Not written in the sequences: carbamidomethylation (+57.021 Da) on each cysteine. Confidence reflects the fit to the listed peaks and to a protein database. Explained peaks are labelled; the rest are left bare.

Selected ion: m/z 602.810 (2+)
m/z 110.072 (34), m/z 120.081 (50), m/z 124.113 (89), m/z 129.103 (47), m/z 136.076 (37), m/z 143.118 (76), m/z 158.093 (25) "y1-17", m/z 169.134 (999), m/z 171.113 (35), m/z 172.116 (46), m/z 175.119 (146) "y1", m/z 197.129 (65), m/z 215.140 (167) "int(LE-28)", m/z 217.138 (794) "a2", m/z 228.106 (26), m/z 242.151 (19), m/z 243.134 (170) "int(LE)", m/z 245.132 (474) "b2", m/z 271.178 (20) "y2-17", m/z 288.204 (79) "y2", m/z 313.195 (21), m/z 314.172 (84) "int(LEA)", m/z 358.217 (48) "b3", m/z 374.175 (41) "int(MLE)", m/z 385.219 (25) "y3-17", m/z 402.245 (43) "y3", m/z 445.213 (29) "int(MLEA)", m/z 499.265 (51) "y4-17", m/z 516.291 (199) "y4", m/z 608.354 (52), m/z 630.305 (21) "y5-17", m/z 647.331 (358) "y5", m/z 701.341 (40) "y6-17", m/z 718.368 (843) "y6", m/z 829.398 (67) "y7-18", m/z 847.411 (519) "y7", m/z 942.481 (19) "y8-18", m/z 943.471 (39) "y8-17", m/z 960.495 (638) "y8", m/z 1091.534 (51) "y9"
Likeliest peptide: LMLEAMNNLR, 0.90
PTMs: none; Molecular formula: C50H89N15O15S2; Calculated mass: 1203.6104 Da; Bonds covered: 9 of 9; Protein: Polypeptide N-acetylgalactosaminyltransferase 6 (GALNT6, Q8NCL4); Protein positions: 56-65; Species: Homo sapiens

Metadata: Source organism: Homo sapiens. MS/MS fragmentation: HCD.